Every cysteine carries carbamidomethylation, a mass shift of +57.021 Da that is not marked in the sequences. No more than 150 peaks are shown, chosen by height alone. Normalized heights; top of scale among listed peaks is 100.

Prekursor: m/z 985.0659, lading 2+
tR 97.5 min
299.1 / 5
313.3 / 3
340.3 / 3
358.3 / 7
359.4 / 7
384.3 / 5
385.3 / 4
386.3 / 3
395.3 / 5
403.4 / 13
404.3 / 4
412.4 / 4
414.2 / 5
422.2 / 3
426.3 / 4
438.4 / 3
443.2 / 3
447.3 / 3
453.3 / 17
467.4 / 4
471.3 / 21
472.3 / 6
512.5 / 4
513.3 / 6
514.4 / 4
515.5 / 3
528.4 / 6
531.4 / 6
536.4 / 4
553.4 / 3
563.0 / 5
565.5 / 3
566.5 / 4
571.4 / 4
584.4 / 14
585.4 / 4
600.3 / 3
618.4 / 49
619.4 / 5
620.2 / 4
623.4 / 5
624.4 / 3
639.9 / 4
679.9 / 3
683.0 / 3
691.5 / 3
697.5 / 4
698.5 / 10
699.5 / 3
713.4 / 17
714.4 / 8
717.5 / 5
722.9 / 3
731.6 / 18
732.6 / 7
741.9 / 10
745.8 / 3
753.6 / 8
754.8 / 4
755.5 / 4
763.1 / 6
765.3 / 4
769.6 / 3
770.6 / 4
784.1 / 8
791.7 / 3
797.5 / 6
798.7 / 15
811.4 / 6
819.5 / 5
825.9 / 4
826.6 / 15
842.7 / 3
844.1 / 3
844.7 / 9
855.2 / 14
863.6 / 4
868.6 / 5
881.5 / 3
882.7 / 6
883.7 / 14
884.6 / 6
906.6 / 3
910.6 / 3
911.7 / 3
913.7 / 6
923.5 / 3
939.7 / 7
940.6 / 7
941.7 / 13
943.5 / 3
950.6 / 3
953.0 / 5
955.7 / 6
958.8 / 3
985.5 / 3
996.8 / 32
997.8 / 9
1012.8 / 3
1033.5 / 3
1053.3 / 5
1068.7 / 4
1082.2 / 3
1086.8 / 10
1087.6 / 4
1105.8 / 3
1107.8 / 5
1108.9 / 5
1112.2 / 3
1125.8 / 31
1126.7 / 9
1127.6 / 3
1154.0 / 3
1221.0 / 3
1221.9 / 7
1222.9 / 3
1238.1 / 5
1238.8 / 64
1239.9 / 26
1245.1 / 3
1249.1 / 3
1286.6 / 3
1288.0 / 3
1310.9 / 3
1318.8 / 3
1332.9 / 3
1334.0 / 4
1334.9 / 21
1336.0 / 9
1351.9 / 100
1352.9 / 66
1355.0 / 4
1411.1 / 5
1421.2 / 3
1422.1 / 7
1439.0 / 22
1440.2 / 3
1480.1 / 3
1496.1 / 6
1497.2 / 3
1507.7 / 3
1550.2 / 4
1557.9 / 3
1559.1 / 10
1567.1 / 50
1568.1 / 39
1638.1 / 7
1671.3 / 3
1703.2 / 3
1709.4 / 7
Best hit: QAVITKELIEIISGAAALE
Match confidence: 99%
Modifications: none | Molecular formula: C88H153N21O29 | Precursor mass error: +1.5 ppm | Source protein: ATP synthase F1 subunit gamma (ATP5F1C, A0AC11AZD8) | Species: Ovis aries | Order not fixed by the main ion series: Q1-I4, T5-E7, L18-E19
Peaks accounted for: 395.3: b(4)-NH3+, 403.4: y(4)+, 404.3: y(4)+ M+1, 412.4: b(4)+, 531.4: y(6)+, 618.4: y(7)+, 619.4: y(7)+ M+1, 731.6: y(8)+, 732.6: y(8)+ M+1, 753.6: b(7)-NH3+, 770.6: b(7)+, 784.1: b(15)++, 826.6: y(9)-H2O+, 844.7: y(9)+, 855.2: b(17)++, 883.7: b(8)+, 884.6: b(8)+ M+1, 955.7: y(10)-H2O+, 996.8: b(9)+, 997.8: b(9)+ M+1, 1086.8: y(11)+, 1087.6: y(11)+ M+1, 1107.8: b(10)-H2O+, 1125.8: b(10)+, 1126.7: b(10)+ M+1, 1221.9: b(11)-NH3+, 1222.9: b(11)-NH3+ M+1, 1238.8: b(11)+, 1239.9: b(11)+ M+1, 1310.9: y(13)-H2O+, 1334.0: b(12)-H2O+, 1334.9: b(12)-NH3+, 1336.0: b(12)-NH3+ M+1, 1351.9: b(12)+, 1352.9: b(12)+ M+1, 1422.1: b(13)-NH3+, 1439.0: b(13)+, 1440.2: b(13)+ M+1, 1496.1: b(14)+, 1497.2: b(14)+ M+1, 1567.1: b(15)+, 1568.1: b(15)+ M+1, 1638.1: b(16)+

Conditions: Species of origin: Ovis aries. Conditions of this sample: strain: Ile-de-France; material: granulosa cells from preovulatory follicles; fraction: gel band 3. Protease: trypsin. Instrument used: LTQ Orbitrap Velos. Fragment m/z values are accurate only to about 0.5.